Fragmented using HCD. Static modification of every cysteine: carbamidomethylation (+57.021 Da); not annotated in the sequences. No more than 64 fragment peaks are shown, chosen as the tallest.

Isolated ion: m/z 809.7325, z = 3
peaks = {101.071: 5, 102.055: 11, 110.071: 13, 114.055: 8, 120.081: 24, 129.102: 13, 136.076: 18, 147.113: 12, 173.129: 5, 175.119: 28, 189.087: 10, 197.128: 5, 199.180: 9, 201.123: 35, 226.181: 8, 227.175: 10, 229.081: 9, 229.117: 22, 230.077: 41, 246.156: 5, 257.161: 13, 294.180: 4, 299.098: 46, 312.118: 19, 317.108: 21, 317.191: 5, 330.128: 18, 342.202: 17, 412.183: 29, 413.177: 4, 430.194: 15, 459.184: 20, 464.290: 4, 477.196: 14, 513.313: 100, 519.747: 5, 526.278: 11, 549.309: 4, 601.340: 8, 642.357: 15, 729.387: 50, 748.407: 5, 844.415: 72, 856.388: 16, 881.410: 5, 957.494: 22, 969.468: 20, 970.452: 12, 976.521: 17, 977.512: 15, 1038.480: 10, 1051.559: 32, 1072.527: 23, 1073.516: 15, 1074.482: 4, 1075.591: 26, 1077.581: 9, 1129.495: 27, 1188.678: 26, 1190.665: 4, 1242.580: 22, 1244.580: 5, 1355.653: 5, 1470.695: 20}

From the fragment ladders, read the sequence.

A precursor at m/z 809.7325 with charge 3+ means a neutral mass of 2426.176 Da.

y-ion ladder, read starting at the C-terminus, from H2O plus a proton (19.018):
y1 175.119: +156.101 = R
y2 246.156: +71.037 = A
y3 317.191: +71.035 = A
y5 513.313: +196.122 = possibly P + V
y6 642.357: +129.044 = E
y7 729.387: +87.030 = S
y8 844.415: +115.028 = D
y9 957.494: +113.079 = L/I
y10 1072.527: +115.033 = D
From the last y ion up to MH+: 1354.66 = an unassigned stretch

b ladder from the N-terminus, baseline proton = 1.007:
b1 114.055: +113.048 = A with the terminal +42.01
b2 229.081: +115.026 = D
b3 330.128: +101.047 = T
b4 477.196: +147.068 = F
b ion 856.388: +379.192 = an unassigned stretch
b ion 969.468: +113.080 = L/I
b ion 1129.495: +160.027 = C(+57.02)
b ion 1242.580: +113.085 = L/I
b ion 1355.653: +113.073 = L/I
b ion 1470.695: +115.042 = D

Sequence with mass gaps: [+42.0106]-ADTF<379.192>LCLLDLDSE<196.122>AAR. Read L as L or I.

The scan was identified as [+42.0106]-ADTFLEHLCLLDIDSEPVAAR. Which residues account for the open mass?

379.192: LEH, 379.186 by calculation
196.122: PV, 196.121 by calculation
The whole peptide comes to 2426.179 Da, against 2426.176 measured.

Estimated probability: 0.99
Assigned peaks: imm(E) 102.055, imm(H) 110.071, b1 114.055, imm(F) 120.081, y1 175.119, PV internal 197.128, LL-CO internal 199.180, LD-CO internal 201.123, LL internal 227.175, b2 229.081, LD internal 229.117, y2 246.156, y5 2+ 257.161, b3-H2O 312.118, y3 317.191, b3 330.128, LLD internal 342.202, b4-H2O 459.184, b4 477.196, y5 513.313, y6 642.357, y7 729.387, y8 844.415, b7 856.388, y9 957.494, b8 969.468, y10 1072.527, b9 1129.495, b10 1242.580, b11 1355.653, b12 1470.695